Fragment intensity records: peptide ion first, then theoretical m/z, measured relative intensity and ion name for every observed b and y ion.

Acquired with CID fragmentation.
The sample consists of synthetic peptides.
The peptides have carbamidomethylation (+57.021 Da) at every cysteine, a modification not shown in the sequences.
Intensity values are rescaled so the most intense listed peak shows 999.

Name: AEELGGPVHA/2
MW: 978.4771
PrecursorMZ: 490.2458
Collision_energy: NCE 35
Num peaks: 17
201.087 310 b2
227.114 60 y2
325.685 20 y7++
326.182 10 y3
330.130 280 b3
390.206 120 y8++
423.235 160 y4
443.214 509 b4
445.722 120 b9++
454.727 40 y9++
480.257 440 y5
500.235 120 b5
537.278 999 y6
557.257 90 b6
650.362 300 y7
753.378 50 b8
779.405 340 y8

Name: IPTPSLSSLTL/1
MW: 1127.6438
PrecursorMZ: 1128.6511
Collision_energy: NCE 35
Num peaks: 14
409.245 30 b4
433.266 20 y4
496.277 180 b5
520.298 30 y5
609.361 170 b6
633.382 50 y6
696.393 150 b7
720.414 20 y7
783.425 360 b8
817.467 999 y8
896.509 649 b9
918.514 160 y9
997.556 370 b10
1015.567 390 y10

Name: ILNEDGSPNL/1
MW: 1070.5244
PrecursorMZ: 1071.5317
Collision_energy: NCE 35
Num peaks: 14
341.218 29 b3
343.198 261 y3
430.230 58 y4
470.261 43 b4
487.251 29 y5
585.288 217 b5
602.278 116 y6
642.309 43 b6
729.341 999 b7
731.321 101 y7
826.394 43 b8
845.364 333 y8
940.437 348 b9
958.448 58 y9

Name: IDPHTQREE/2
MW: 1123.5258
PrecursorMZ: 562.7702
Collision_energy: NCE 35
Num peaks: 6
400.188 20 y6++
448.715 999 y7++
489.244 10 b8++
506.228 20 y8++
662.310 40 y5
896.422 20 y7

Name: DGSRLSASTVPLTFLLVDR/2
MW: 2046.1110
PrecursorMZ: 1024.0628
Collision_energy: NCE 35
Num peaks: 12
938.039 20 y17++
966.549 999 y18++
974.490 30 b10
1073.635 50 y9
1172.704 10 y10
1273.751 10 y11
1360.783 10 y12
1432.743 10 b14
1518.853 20 y14
1631.937 20 y15
1757.980 20 b17
1873.007 60 b18

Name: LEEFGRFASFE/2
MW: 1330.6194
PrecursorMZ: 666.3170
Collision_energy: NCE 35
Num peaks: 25
243.134 250 b2
295.129 350 y2
372.177 140 b3
382.161 230 y3
407.198 20 y7++
440.222 20 b7++
453.198 100 y4
475.740 40 b8++
480.732 10 y8++
519.245 240 b4
545.254 170 y9++
576.266 90 b5
592.790 320 b10++
600.266 629 y5
609.775 220 y10++
732.367 270 b6
756.367 110 y6
813.389 440 y7
879.436 200 b7
950.473 999 b8
960.457 480 y8
1037.505 639 b9
1089.500 629 y9
1184.573 230 b10
1218.543 30 y10

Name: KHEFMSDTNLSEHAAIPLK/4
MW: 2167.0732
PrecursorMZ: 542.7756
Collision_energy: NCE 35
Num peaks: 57
179.128 20 y3++
225.109 20 b5+++
235.670 10 y4++
250.494 30 y7+++
254.120 20 b6+++
260.197 40 y2
266.161 30 b2
271.189 20 y5++
293.508 10 y8+++
306.708 20 y6++
322.519 20 y9+++
326.145 30 b8+++
337.160 140 b5++
357.250 350 y3
360.213 50 y10+++
364.159 30 b9+++
375.237 170 y7++
380.676 60 b6++
395.204 80 b3
398.228 30 y11+++
430.864 40 b11+++
431.910 100 y12+++
438.189 360 b7++
439.758 60 y8++
470.334 140 y4
473.878 50 b12+++
483.274 340 y9++
488.713 220 b8++
499.263 210 y14+++
519.565 300 b13+++
566.923 50 b15+++
591.966 30 y16+++
596.838 480 y11++
602.277 120 b10++
604.618 70 b16+++
612.408 160 y6
634.980 30 y17+++
636.969 80 b17+++
645.793 70 b11++
647.362 639 y12++
673.313 180 b5
674.663 110 b18+++
680.667 40 y18+++
704.875 549 y13++
710.314 120 b12++
748.391 999 y14++
749.467 210 y7
760.345 60 b6
778.844 30 b13++
813.911 70 y15++
814.362 60 b14++
849.881 70 b15++
875.372 70 b7
878.509 30 y8
887.446 10 y16++
906.423 170 b16++
965.541 40 y9

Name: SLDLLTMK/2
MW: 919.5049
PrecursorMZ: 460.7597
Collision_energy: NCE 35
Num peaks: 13
147.113 20 y1
201.123 280 b2
278.153 20 y2
316.150 70 b3
379.201 90 y3
417.244 10 y7++
429.234 40 b4
492.285 70 y4
542.318 50 b5
605.369 90 y5
643.366 10 b6
720.396 999 y6
774.407 20 b7

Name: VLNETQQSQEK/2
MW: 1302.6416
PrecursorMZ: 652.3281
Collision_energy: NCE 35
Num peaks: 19
213.160 95 b2
276.155 107 y2
327.203 119 b3
404.214 119 y3
456.245 190 b4
491.246 476 y4
546.252 999 y9++
557.293 107 b5
602.794 309 y10++
619.305 357 y5
685.352 131 b6
747.363 369 y6
813.410 214 b7
848.411 844 y7
900.442 95 b8
977.453 297 y8
1028.501 155 b9
1091.496 773 y9
1157.543 166 b10

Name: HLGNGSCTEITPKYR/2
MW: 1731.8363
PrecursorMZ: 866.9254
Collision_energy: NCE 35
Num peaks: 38
251.150 190 b2
308.172 24 b3
338.182 71 y2
414.177 48 b8++
422.215 95 b4
466.277 48 y3
478.698 48 b9++
479.236 48 b5
504.280 48 y8++
563.330 999 y4
566.268 71 b6
584.295 48 y9++
585.764 24 b11++
627.811 24 y10++
656.322 95 y11++
664.378 666 y5
698.338 71 b13++
713.343 71 y12++
726.299 95 b7
741.854 452 y13++
777.462 404 y6
779.870 119 b14++
798.396 714 y14++
827.346 262 b8
906.504 143 y7
956.389 238 b9
1007.552 190 y8
1069.473 357 b10
1167.583 214 y9
1170.521 428 b11
1254.615 95 y10
1267.574 48 b12
1311.636 166 y11
1395.669 48 b13
1425.679 143 y12
1482.701 951 y13
1558.732 48 b14
1595.785 71 y14

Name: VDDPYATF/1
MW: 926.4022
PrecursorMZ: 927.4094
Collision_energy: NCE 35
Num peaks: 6
590.246 110 b5
598.287 240 y5
661.283 689 b6
713.314 90 y6
762.330 999 b7
828.341 30 y7

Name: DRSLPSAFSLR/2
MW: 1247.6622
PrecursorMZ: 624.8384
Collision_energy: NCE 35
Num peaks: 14
272.135 20 b2
359.167 10 b3
389.216 10 y7++
472.251 20 b4
567.325 999 y10++
593.341 20 y5
680.373 10 y6
727.373 20 b7
777.425 160 y7
874.442 30 b8
890.509 30 y8
961.474 30 b9
977.541 90 y9
1074.558 40 b10

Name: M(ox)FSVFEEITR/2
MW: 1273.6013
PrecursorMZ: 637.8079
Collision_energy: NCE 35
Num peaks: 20
276.167 110 y2
295.111 420 b2
382.143 160 b3
389.251 150 y3
397.706 120 y6++
447.240 10 y7++
481.212 80 b4
490.756 30 y8++
518.293 200 y4
564.290 50 y9++
628.280 909 b5
647.336 260 y5
757.323 50 b6
794.404 999 y6
886.365 40 b7
893.473 420 y7
980.505 719 y8
999.449 80 b8
1100.497 40 b9
1127.573 160 y9